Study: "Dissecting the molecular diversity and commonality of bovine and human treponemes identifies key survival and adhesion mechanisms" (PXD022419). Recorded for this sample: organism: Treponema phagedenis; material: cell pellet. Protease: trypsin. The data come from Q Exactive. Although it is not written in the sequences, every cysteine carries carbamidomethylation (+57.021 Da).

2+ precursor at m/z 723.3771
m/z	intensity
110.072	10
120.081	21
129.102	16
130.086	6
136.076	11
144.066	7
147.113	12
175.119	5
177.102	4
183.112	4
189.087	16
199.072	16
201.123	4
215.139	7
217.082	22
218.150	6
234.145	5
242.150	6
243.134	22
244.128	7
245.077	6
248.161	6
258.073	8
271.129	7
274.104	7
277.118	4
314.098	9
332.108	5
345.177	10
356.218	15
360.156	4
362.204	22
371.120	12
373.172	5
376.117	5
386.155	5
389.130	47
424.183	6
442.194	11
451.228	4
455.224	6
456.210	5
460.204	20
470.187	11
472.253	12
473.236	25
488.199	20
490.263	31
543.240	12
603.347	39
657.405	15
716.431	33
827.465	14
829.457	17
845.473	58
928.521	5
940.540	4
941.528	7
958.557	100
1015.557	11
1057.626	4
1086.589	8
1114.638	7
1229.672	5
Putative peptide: DTDGVIEIIQNTK
ID confidence: almost certain
Calculated monoisotopic mass: 1444.7409 Da | Bonds covered: 11 of 12 | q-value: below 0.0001 | Precursor neutral mass: 1444.740 Da | Order not shown by the fragments: D1-T2
Peaks accounted for:
* 129.102 = y1-H2O
* 130.086 = y1-NH3
* 147.113 = y1
* 189.087 = a2
* 199.072 = b2-H2O
* 215.139 = int. IE-CO
* 217.082 = b2
* 242.150 = int. IQ
* 243.134 = int. IE
* 248.161 = y2
* 274.104 = int. TDG
* 314.098 = b3-H2O
* 332.108 = b3
* 345.177 = y3-NH3
* 356.218 = int. IEI
* 362.204 = y3
* 371.120 = b4-H2O
* 373.172 = int. TDGV
* 389.130 = b4
* 460.204 = a5
* 470.187 = b5-H2O
* 472.253 = y4-H2O
* 473.236 = y4-NH3
* 488.199 = b5
* 490.263 = y4
* 603.347 = y5
* 716.431 = y6
* 827.465 = y7-H2O
* 845.473 = y7
* 940.540 = y8-H2O
* 941.528 = y8-NH3
* 958.557 = y8
* 1057.626 = y9
* 1114.638 = y10
* 1229.672 = y11